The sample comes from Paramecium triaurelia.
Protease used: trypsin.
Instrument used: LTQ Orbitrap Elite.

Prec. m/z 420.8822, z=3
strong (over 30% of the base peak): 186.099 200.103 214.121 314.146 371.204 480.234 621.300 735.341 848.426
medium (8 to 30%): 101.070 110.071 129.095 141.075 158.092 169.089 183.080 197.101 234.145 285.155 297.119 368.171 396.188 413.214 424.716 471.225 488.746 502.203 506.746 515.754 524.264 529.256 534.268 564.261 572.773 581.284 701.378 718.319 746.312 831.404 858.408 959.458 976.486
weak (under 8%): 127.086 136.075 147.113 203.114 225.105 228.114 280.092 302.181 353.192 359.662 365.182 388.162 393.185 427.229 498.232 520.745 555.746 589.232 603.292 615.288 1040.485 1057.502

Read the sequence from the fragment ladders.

Neutral precursor mass: 1259.625 Da, from m/z 420.8822 at charge 3+.

Series: y; read from: C-terminus; start: water plus a proton (19.018):
y1 147.113: +128.095 = K
y2 234.145: +87.032 = S
y3 371.204: +137.059 = H
y4 534.268: +163.064 = Y
y5 621.300: +87.032 = S
y6 735.341: +114.041 = N
y7 848.426: +113.085 = L/I
y8 976.486: +128.060 = Q
The last y ion falls 284.15 short of MH+, which corresponds to a gap that may be F + H, or Q + R (this step gives no order)

b ladder, starting at 1.007 for a proton, read from the N-terminus:
b2 214.121: +213.114 = a gap that may be G + R, or N + V (this step gives no order)
b3 285.155: +71.034 = A
b4 413.214: +128.059 = Q

Together the steps give [gap 213.114]AQLNSYHSK, with each open stretch written as its mass. Read L as L or I.

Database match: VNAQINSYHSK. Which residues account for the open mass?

213.114: VN, 213.111 by calculation
The peptide's calculated mass is 1259.626 Da.

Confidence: confident
Marked peaks: 101.07 (imm(Q)), 110.07 (imm(H)), 136.08 (imm(Y)), 147.11 (y1), 200.10 (int. AQ), 214.12 (b2), 234.15 (y2), 285.16 (b3), 314.15 (int. NAQ), 353.19 (y3-H2O), 359.66 (y6-NH3^2), 368.17 (y6^2), 371.20 (y3), 388.16 (int. SYH), 396.19 (b4-NH3), 413.21 (b4), 424.72 (y7^2), 427.23 (int. NAQI), 480.23 (y8-NH3^2), 488.75 (y8^2), 502.20 (int. NSYH), 515.75 (y9-NH3^2), 524.26 (y9^2), 534.27 (y4), 572.77 (y10-NH3^2), 581.28 (y10^2), 603.29 (y5-H2O), 621.30 (y5), 718.32 (y6-NH3), 735.34 (y6), 831.40 (y7-NH3), 848.43 (y7), 959.46 (y8-NH3), 976.49 (y8)